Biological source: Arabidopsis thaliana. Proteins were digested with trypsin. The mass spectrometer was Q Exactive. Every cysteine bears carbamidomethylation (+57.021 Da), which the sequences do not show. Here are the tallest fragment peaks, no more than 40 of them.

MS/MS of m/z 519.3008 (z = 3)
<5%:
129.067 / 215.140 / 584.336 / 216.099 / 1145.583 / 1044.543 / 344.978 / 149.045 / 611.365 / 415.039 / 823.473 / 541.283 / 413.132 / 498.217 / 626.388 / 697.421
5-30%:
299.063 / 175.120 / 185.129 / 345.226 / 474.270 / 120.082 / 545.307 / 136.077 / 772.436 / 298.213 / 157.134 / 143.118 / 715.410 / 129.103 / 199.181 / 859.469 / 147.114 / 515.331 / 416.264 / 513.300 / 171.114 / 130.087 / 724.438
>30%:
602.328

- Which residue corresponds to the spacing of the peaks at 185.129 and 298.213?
  The observed gap, 113.084, agrees with the residue mass of leucine or isoleucine (L/I), 113.084.

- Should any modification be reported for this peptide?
  None.

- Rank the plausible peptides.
  IAIITGGASGIGAEAVR, 99%

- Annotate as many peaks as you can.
  129.067 = internal GA, 143.118 = internal GI-CO, 157.134 = a(2), 171.114 = internal GI, 175.120 = y(1), 185.129 = b(2), 215.140 = internal IT, 216.099 = internal TGG, 298.213 = b(3), 345.226 = y(3), 474.270 = y(4), 513.300 = p-H2O(3+), 545.307 = y(5), 602.328 = y(6), 626.388 = b(7), 697.421 = b(8), 715.410 = y(7), 772.436 = y(8), 823.473 = b(10)-H2O, 859.469 = y(9), 1044.543 = y(12), 1145.583 = y(13)

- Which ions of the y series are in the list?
  y1, y3, y4, y5, y6, y7, y8, y9, y12 and y13.

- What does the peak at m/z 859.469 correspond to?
  That peak, m/z 859.469, is y(9): the last 9 residues (SGIGAEAVR), charge 1+.